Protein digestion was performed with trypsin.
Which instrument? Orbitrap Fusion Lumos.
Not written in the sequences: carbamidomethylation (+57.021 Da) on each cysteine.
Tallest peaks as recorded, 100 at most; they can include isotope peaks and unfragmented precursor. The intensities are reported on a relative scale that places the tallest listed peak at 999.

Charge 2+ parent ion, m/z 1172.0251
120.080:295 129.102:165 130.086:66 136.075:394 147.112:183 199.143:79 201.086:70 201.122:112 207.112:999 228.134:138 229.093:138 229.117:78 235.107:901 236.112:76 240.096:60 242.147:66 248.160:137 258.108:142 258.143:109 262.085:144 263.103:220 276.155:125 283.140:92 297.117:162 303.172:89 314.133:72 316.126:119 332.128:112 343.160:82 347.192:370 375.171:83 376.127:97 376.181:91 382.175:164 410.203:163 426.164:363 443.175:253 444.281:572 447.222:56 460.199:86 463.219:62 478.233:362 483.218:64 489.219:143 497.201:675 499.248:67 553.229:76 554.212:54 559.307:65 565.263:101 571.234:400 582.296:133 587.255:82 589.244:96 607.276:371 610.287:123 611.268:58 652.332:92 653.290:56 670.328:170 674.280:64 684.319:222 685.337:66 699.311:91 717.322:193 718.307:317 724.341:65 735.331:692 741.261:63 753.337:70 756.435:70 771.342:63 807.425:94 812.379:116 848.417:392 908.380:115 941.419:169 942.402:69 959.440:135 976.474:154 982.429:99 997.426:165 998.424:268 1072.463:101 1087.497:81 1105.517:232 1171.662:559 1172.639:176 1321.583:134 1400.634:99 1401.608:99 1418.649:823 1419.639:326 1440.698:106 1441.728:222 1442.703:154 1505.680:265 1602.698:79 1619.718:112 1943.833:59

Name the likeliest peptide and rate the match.
AYFDINNSPSEEQIQEMAEK
Probability correct: 0.99

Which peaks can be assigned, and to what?
120.080 → imm(F)
129.102 → y1-H2O
130.086 → y1-NH3
136.075 → imm(Y)
147.112 → y1
201.086 → int. AE
201.122 → int. DI-CO
207.112 → a2
228.134 → int. IN
229.093 → int. NN
229.117 → int. DI
235.107 → b2
236.112 → b2 isotope
240.096 → int. EQ-H2O
242.147 → int. QI
258.108 → int. EQ
258.143 → y2-H2O
263.103 → int. FD
276.155 → y2
314.133 → int. PSE
316.126 → int. NNS
332.128 → int. EMA
343.160 → int. DIN
347.192 → y3
382.175 → b3
426.164 → int. YFD
443.175 → int. PSEE
478.233 → y4
497.201 → b4
499.248 → int. EQIQ
571.234 → int. PSEEQ
607.276 → y5
610.287 → b5
684.319 → int. PSEEQI
717.322 → y6-H2O
718.307 → y6-NH3
735.331 → y6
753.337 → y13++
848.417 → y7
908.380 → b8-NH3
959.440 → y8-NH3
976.474 → y8
1087.497 → y9-H2O
1105.517 → y9
1321.583 → y11
1400.634 → y12-H2O
1401.608 → y12-NH3
1418.649 → y12
1505.680 → y13
1602.698 → y14-NH3
1619.718 → y14

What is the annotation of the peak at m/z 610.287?
Ion b5 is the peak at m/z 610.287: the first 5 residues (AYFDI), charge 1+.

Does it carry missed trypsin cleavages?
No, none.

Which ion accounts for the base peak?
The ion a2 accounts for m/z 207.112: the first 2 residues (AY), charge 1+, minus CO.

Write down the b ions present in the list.
b2, b3, b4 and b5.